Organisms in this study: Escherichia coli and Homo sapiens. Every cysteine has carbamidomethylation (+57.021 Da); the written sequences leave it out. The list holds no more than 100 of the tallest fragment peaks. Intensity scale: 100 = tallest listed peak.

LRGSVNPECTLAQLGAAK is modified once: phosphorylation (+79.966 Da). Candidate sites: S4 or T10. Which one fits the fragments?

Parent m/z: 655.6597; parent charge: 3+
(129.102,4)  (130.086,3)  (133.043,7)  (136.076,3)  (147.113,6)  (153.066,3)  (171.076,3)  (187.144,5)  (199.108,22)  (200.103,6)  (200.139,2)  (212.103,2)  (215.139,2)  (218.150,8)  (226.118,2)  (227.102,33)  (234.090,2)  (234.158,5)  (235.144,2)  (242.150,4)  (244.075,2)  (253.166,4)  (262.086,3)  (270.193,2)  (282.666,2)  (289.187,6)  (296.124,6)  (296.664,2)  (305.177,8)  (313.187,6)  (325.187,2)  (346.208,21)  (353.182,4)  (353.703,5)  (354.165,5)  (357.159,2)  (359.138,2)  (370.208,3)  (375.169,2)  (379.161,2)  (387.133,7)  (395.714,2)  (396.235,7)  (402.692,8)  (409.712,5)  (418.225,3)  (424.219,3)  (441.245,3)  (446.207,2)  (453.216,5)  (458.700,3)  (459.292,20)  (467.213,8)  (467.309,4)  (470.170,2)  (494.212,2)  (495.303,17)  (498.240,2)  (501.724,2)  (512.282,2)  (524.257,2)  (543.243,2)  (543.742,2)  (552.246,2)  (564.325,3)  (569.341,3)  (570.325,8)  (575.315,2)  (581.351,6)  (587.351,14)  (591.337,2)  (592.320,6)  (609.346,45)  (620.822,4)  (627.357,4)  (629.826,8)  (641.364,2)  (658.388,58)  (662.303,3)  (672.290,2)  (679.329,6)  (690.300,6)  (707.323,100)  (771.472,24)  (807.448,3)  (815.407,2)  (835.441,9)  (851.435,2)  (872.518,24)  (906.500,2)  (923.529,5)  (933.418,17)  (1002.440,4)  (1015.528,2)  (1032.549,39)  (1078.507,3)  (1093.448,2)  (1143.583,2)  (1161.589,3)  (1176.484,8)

It sits on S4: LRGS[+79.9663]VNPECTLAQLGAAK. Supporting ion data: b6 at 707.323, y9 at 872.518 and y10 at 1032.549. Fit: S4, not T10.

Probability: 99%
Explained peaks: 129.102: y1-H2O | 130.086: y1-NH3 | 133.043: imm C(cam) | 147.113: y1 | 187.144: internal TL-CO | 199.108: internal PE-CO | 200.103: internal AQ | 200.139: y2-H2O | 212.103: internal NP | 215.139: internal TL | 218.150: y2 | 227.102: internal PE | 234.090: internal CT-CO | 242.150: internal QL | 244.075: internal CT-H2O | 253.166: b2-NH3 | 262.086: internal CT | 270.193: b2 | 289.187: y3 | 305.177: b6-H3PO4++ | 313.187: internal LAQ | 346.208: y4 | 353.703: b7-H3PO4++ | 354.165: b6++ | 357.159: internal CTL-H2O | 370.208: internal AQLG | 375.169: internal CTL | 387.133: internal PEC | 396.235: b4-H3PO4 | 402.692: b7++ | 418.225: b8-H3PO4++ | 446.207: internal CTLA | 458.700: b8-NH3++ | 459.292: y5 | 467.213: b8++ | 494.212: b4 | 495.303: b5-H3PO4 | 498.240: b9-H3PO4++ | 570.325: y6-NH3 | 587.351: y6 | 609.346: b6-H3PO4 | 620.822: y12-H2O++ | 629.826: y12++ | 641.364: y7-NH3 | 658.388: y7 | 679.329: a6 | 690.300: b6-NH3 | 707.323: b6 | 771.472: y8 | 835.441: b8-H3PO4 | 872.518: y9 | 933.418: b8 | 1015.528: y10-NH3 | 1032.549: y10 | 1093.448: b9 | 1143.583: y11-H2O | 1161.589: y11 | 1176.484: b10-H2O